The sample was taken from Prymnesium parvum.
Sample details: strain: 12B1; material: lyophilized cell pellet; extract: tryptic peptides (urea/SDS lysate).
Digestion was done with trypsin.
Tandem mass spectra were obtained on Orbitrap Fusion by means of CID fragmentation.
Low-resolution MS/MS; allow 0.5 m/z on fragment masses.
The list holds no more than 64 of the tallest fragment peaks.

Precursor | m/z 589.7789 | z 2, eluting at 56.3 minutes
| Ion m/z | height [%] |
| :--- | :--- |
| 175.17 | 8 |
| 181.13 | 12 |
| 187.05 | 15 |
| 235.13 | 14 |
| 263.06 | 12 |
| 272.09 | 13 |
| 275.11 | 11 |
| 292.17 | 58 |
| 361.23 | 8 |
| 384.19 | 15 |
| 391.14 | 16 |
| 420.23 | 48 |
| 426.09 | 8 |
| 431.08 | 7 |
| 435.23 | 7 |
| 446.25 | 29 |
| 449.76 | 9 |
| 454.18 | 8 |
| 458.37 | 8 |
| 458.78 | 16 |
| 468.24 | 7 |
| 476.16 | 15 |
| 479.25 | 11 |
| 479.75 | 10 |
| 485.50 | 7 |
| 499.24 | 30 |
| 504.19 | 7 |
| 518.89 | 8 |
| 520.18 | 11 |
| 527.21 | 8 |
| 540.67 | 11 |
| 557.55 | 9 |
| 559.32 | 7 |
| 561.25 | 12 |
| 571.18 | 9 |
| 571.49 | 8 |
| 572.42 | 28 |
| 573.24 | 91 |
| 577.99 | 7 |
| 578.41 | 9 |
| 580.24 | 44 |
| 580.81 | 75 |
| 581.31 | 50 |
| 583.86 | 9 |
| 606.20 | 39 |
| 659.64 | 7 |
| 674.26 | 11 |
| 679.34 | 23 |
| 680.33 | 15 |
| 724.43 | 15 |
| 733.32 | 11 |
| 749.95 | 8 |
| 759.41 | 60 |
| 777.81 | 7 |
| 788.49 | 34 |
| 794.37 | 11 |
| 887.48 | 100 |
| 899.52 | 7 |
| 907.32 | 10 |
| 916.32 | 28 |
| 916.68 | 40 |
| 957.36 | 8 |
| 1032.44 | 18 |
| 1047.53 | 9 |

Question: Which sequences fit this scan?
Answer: YQQWPDSVR (confident)

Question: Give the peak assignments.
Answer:
y_1 +R 175.17
y_3 +SV 361.23
y_4 +D 476.16
y_5 +P 573.24
y_6 +W 759.41
y_7 +Q 887.48
b_2 +YQ 292.17
b_3 +Q 420.23
b_4 +W 606.20
y_4-H2O 458.37
y_7-H2O²⁺ 435.23
b_2-NH3 275.11
prec-H2O²⁺ 580.81

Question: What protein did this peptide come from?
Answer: UDP-glucose:glycoprotein glucosyltransferase (AB1Y20_009863, A0AB34K764), residues 454 to 462.